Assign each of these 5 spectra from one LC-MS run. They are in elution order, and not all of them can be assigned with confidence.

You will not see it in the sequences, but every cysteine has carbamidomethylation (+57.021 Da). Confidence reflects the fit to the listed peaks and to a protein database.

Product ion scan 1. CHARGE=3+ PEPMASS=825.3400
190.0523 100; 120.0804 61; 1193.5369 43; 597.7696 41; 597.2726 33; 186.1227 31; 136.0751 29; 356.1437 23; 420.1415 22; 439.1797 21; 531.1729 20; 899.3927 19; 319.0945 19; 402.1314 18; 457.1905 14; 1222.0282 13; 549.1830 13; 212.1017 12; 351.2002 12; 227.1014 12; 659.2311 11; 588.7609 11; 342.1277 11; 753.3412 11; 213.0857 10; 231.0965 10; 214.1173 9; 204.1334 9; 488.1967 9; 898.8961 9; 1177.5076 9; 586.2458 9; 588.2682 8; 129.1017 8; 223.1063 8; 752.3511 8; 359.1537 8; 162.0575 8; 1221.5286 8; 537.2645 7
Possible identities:
* [+43.0058]-M[+15.9949]ETEQPEETFPNTETNGEFGK	very likely, 90%
Elemental formula: C103H152N26O43S
Ion assignments:
190.0523 100 ?; 120.0804 61 immonium F; 1193.5369 43 y11; 597.7696 41 y11(2+) iso1; 597.2726 33 y11(2+); 186.1227 31 y2-H2O; 136.0751 29 ?; 356.1437 23 internal PEE; 420.1415 22 ?; 439.1797 21 ?; 531.1729 20 ?; 899.3927 19 y16(2+) iso1; 319.0945 19 ?; 402.1314 18 ?; 457.1905 14 internal PEET; 1222.0282 13 ?; 549.1830 13 ?; 212.1017 12 ?; 351.2002 12 y3; 227.1014 12 ?; 659.2311 11 ?; 588.7609 11 y11-NH3(2+); 342.1277 11 ?; 753.3412 11 ?; 213.0857 10 ?; 231.0965 10 ?; 214.1173 9 ?; 204.1334 9 y2; 488.1967 9 internal ETEQ; 898.8961 9 y16(2+); 1177.5076 9 ?; 586.2458 9 ?; 588.2682 8 y11-H2O(2+); 129.1017 8 y1-H2O; 223.1063 8 ?; 752.3511 8 y7; 359.1537 8 internal TEQ; 162.0575 8 ?; 1221.5286 8 ?; 537.2645 7 y5

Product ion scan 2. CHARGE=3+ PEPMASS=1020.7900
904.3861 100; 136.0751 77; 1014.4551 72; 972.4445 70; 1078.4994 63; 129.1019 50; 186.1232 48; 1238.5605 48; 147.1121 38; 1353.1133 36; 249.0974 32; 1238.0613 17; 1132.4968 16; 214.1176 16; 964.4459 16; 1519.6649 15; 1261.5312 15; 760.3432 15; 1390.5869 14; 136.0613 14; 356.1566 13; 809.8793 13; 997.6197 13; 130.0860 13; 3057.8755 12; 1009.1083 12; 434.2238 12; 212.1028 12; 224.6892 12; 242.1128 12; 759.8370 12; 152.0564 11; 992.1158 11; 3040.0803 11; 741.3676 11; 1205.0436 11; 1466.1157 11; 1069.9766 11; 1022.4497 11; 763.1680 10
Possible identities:
* SGPNTQNEDIEKEVKEEIDPDEEESAK isolated at M+1	likely, 80%
Ion assignments:
904.3861 100 y8; 136.0751 77 ?; 1014.4551 72 precursor-H2O(3+); 972.4445 70 y25(3+); 1078.4994 63 b19(2+); 129.1019 50 y1-H2O; 186.1232 48 ?; 1238.5605 48 y21(2+) iso1; 147.1121 38 y1; 1353.1133 36 ?; 249.0974 32 ?; 1238.0613 17 y21(2+); 1132.4968 16 y10; 214.1176 16 a3; 964.4459 16 b17(2+); 1519.6649 15 ?; 1261.5312 15 y11; 760.3432 15 y13(2+) iso1; 1390.5869 14 y12; 136.0613 14 ?; 356.1566 13 b4; 809.8793 13 ?; 997.6197 13 ?; 130.0860 13 y1-NH3; 3057.8755 12 ?; 1009.1083 12 ?; 434.2238 12 y4; 212.1028 12 internal PN; 224.6892 12 ?; 242.1128 12 b3; 759.8370 12 y13(2+); 152.0564 11 ?; 992.1158 11 ?; 3040.0803 11 ?; 741.3676 11 ?; 1205.0436 11 ?; 1466.1157 11 ?; 1069.9766 11 b19-NH3(2+); 1022.4497 11 ?; 763.1680 10 ?

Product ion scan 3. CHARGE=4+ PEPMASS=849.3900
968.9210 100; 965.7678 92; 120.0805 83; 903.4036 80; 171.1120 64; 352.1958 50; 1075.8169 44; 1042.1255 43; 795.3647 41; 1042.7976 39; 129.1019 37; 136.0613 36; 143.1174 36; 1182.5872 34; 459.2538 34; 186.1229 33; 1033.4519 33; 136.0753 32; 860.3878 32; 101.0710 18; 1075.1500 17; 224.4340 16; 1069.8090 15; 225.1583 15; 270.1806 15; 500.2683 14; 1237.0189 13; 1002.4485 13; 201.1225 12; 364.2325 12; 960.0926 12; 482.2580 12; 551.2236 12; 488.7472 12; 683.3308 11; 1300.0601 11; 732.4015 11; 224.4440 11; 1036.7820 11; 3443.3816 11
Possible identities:
* AVVTEPAKGEEAFQ[+0.9840]MSEVDEESGLKDSEPER	very likely, 85%
Elemental formula: C142H224N36O58S
Ion assignments:
968.9210 100 y17(2+); 965.7678 92 y26(3+); 120.0805 83 immonium F; 903.4036 80 b17(2+); 171.1120 64 b2; 352.1958 50 ?; 1075.8169 44 ?; 1042.1255 43 ?; 795.3647 41 b15(2+); 1042.7976 39 ?; 129.1019 37 ?; 136.0613 36 ?; 143.1174 36 a2; 1182.5872 34 b12; 459.2538 34 ?; 186.1229 33 internal KG; 1033.4519 33 y18(2+); 136.0753 32 ?; 860.3878 32 ?; 101.0710 18 ?; 1075.1500 17 ?; 224.4340 16 ?; 1069.8090 15 ?; 225.1583 15 ?; 270.1806 15 b3; 500.2683 14 b5; 1237.0189 13 ?; 1002.4485 13 ?; 201.1225 12 internal VT; 364.2325 12 ?; 960.0926 12 ?; 482.2580 12 b5-H2O; 551.2236 12 ?; 488.7472 12 ?; 683.3308 11 ?; 1300.0601 11 y23(2+); 732.4015 11 ?; 224.4440 11 ?; 1036.7820 11 ?; 3443.3816 11 ?

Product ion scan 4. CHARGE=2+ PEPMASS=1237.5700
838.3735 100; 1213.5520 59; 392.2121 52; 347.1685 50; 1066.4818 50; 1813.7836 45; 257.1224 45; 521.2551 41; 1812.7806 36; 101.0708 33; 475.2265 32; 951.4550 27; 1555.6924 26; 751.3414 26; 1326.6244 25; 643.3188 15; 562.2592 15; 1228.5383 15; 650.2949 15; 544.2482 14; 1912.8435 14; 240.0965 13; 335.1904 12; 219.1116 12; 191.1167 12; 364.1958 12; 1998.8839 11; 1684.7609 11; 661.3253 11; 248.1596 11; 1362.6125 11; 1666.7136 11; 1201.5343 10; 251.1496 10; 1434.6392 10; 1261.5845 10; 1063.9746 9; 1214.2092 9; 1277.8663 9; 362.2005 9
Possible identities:
* AFQQSVEQDNLFDISTEEGSTK isolated at M+1	very likely, 90%
Elemental formula: C105H161N27O42
Ion assignments:
838.3735 100 y8; 1213.5520 59 y11; 392.2121 52 y4; 347.1685 50 b3; 1066.4818 50 y10; 1813.7836 45 y16 iso1; 257.1224 45 internal QQ; 521.2551 41 y5; 1812.7806 36 y16; 101.0708 33 immonium Q; 475.2265 32 b4; 951.4550 27 y9; 1555.6924 26 y14; 751.3414 26 y7; 1326.6244 25 y12; 643.3188 15 b6-H2O; 562.2592 15 b5; 1228.5383 15 precursor-NH3(2+); 650.2949 15 y6; 544.2482 14 b5-H2O; 1912.8435 14 ?; 240.0965 13 ?; 335.1904 12 y3; 219.1116 12 b2; 191.1167 12 a2; 364.1958 12 ?; 1998.8839 11 y18; 1684.7609 11 ?; 661.3253 11 b6; 248.1596 11 y2; 1362.6125 11 ?; 1666.7136 11 y15-NH3; 1201.5343 10 y21(2+); 251.1496 10 ?; 1434.6392 10 ?; 1261.5845 10 ?; 1063.9746 9 y19(2+); 1214.2092 9 ?; 1277.8663 9 ?; 362.2005 9 ?

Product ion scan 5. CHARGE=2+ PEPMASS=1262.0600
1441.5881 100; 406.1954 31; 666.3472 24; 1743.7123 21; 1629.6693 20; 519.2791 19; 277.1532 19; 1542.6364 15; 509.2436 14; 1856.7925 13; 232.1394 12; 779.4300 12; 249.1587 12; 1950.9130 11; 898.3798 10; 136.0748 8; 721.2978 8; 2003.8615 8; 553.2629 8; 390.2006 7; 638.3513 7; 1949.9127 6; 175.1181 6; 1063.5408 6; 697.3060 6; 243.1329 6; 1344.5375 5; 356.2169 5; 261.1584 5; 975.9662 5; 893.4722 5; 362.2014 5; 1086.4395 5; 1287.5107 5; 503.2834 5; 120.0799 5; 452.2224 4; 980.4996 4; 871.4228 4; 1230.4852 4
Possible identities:
* YIELFLNSTPGGGSGMGGSGMGGYGR isolated at M+1	very likely, 90%
Elemental formula: C108H164N30O36S2
Ion assignments:
1441.5881 100 y17; 406.1954 31 b3; 666.3472 24 b5; 1743.7123 21 y20; 1629.6693 20 y19; 519.2791 19 b4; 277.1532 19 b2; 1542.6364 15 y18; 509.2436 14 y5; 1856.7925 13 y21; 232.1394 12 y2; 779.4300 12 b6; 249.1587 12 a2; 1950.9130 11 ?; 898.3798 10 y10; 136.0748 8 immonium Y; 721.2978 8 y17(2+); 2003.8615 8 y22; 553.2629 8 ?; 390.2006 7 internal ELF; 638.3513 7 a5; 1949.9127 6 ?; 175.1181 6 y1; 1063.5408 6 b9-H2O; 697.3060 6 y7; 243.1329 6 internal IE; 1344.5375 5 y16; 356.2169 5 internal IEL; 261.1584 5 internal LF; 975.9662 5 ?; 893.4722 5 b7; 362.2014 5 ?; 1086.4395 5 y12; 1287.5107 5 y15; 503.2834 5 internal IELF; 120.0799 5 immonium F; 452.2224 4 y4; 980.4996 4 b8; 871.4228 4 ?; 1230.4852 4 y14

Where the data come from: The sample originates from Homo sapiens. Sample conditions: strain: K562; material: nuclei; treatment: UV crosslinking; dose: 0.4 J/cm2 UVC; extract: serial poly(A) RNA interactome capture; method: nanoLC-MS/MS Q Exactive Plus, data-dependent; fraction: strong anion exchange pH 3. Protease: trypsin. The peptide ions were fragmented by HCD.